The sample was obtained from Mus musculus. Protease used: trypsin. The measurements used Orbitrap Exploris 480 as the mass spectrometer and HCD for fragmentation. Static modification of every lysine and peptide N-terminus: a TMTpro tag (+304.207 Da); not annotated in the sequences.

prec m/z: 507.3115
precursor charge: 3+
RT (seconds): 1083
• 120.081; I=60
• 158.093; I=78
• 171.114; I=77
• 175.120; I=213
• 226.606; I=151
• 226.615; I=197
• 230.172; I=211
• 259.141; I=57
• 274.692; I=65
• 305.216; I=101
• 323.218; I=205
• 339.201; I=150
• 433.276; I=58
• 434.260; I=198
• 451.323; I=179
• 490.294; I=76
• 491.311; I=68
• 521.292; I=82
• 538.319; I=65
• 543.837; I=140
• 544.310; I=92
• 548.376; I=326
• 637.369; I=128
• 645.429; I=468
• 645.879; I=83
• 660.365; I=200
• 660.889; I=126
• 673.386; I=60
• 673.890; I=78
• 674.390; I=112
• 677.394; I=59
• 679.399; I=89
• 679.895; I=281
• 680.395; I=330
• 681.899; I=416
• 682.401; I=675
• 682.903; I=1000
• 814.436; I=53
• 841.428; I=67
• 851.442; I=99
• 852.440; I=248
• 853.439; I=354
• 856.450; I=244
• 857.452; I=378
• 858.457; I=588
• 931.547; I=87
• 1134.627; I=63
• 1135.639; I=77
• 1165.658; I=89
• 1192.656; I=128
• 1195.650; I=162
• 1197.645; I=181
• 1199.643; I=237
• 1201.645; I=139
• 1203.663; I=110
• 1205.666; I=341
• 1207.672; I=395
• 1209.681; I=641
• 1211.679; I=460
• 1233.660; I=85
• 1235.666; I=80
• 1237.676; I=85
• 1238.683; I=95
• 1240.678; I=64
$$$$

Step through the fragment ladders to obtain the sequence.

Precursor m/z 507.3115 at 3+ works out to 1518.913 Da neutral mass.

y series, reading in from the C-terminus, initial value water plus a proton (19.018):
y1 451.323: +432.305 = K(+304.21)
y2 548.376: +97.053 = P
y3 645.429: +97.053 = P
Step from the final y ion to the whole peptide (MH+): 874.49 = residues not identified by this step

The b ladder begins at 1.007 (a proton) and is read from the N-terminus:
b1 434.260: +433.253 = E with the terminal +304.21
b2 521.292: +87.032 = S
b3 677.394: +156.102 = R

The complement of y 645.429 lies 198.10 from b 677.394: a gap consistent with P + T

What the steps support is ESR[198.10]PPK; they leave the rest open.

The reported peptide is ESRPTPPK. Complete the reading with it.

PT accounts for the 198.10 gap (calc. 198.100).
Whole peptide: calculated 1518.902 Da, measured 1518.913.

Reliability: 0.99
Annotation: y2++ at 274.692, tag ion at 305.216, y3++ at 323.218, b3++ at 339.201, b1 at 434.260, y1 at 451.323, y6-H2O++ at 491.311, b2 at 521.292, y7++ at 543.837, y2 at 548.376, y3 at 645.429, b3-NH3 at 660.365, b3 at 677.394